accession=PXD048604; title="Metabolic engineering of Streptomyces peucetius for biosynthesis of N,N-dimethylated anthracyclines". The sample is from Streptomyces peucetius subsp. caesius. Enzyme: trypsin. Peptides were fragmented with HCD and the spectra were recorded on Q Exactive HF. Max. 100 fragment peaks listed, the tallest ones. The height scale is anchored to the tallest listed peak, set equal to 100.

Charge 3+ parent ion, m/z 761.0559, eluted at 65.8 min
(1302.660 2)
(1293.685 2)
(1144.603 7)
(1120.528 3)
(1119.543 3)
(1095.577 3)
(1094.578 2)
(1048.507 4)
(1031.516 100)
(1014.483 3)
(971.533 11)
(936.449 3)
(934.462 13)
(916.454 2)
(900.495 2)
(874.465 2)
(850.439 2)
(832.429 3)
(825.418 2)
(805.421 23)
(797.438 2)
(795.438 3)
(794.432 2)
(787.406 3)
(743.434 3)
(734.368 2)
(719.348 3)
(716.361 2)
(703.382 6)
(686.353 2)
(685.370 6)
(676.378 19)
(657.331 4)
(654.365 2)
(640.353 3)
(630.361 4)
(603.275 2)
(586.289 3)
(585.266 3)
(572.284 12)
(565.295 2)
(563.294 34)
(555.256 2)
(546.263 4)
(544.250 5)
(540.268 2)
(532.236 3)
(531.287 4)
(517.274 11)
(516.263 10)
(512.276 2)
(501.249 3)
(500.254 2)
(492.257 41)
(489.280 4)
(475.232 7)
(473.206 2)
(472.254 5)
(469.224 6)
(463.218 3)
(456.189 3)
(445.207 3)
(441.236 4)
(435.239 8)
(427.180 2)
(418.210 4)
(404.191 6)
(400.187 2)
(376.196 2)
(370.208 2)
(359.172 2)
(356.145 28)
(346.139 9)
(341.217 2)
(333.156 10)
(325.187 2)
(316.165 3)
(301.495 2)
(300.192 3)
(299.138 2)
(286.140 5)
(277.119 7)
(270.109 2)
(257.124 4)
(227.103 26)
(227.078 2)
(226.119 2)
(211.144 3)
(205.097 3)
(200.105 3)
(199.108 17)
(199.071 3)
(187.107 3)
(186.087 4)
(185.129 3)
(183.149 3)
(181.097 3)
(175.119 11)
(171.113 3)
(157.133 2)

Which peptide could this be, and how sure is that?
1. FGQALSVFESALPEEIAGPYR (99%)

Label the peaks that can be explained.
| m/z | ion |
|---|---|
| 157.133 | AL-CO internal |
| 175.119 | y1 |
| 183.149 | LP-CO internal |
| 185.129 | AL internal |
| 186.087 | GQ internal |
| 187.107 | SV internal |
| 199.108 | PE-CO internal |
| 205.097 | b2 |
| 211.144 | LP internal |
| 226.119 | AGP internal |
| 227.103 | PE internal |
| 257.124 | GQA internal |
| 277.119 | FE internal |
| 300.192 | LSV internal |
| 333.156 | b3 |
| 356.145 | PEE internal |
| 370.208 | GQAL internal |
| 376.196 | a4 |
| 404.191 | b4 |
| 418.210 | y3-NH3 |
| 435.239 | y3 |
| 463.218 | SVFE internal |
| 475.232 | y4-NH3 |
| 489.280 | a5 |
| 492.257 | y4 |
| 500.254 | b5-NH3 |
| 516.263 | y9^2 |
| 517.274 | b5 |
| 540.268 | PEEIA internal |
| 546.263 | y5-NH3 |
| 563.294 | y5 |
| 676.378 | y6 |
| 685.370 | b7-H2O |
| 686.353 | b7-NH3 |
| 703.382 | b7 |
| 716.361 | y13^2 |
| 787.406 | y7-H2O |
| 805.421 | y7 |
| 832.429 | b8-H2O |
| 850.439 | b8 |
| 916.454 | y8-H2O |
| 934.462 | y8 |
| 1014.483 | y9-NH3 |
| 1031.516 | y9 |
| 1048.507 | b10-H2O |
| 1119.543 | b11-H2O |
| 1120.528 | b11-NH3 |
| 1144.603 | y10 |
| 1302.660 | y12 |

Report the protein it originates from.
AarF/ABC1/UbiB kinase family protein (OGH68_24275, A0ABY6IEI9), residues 68 to 88.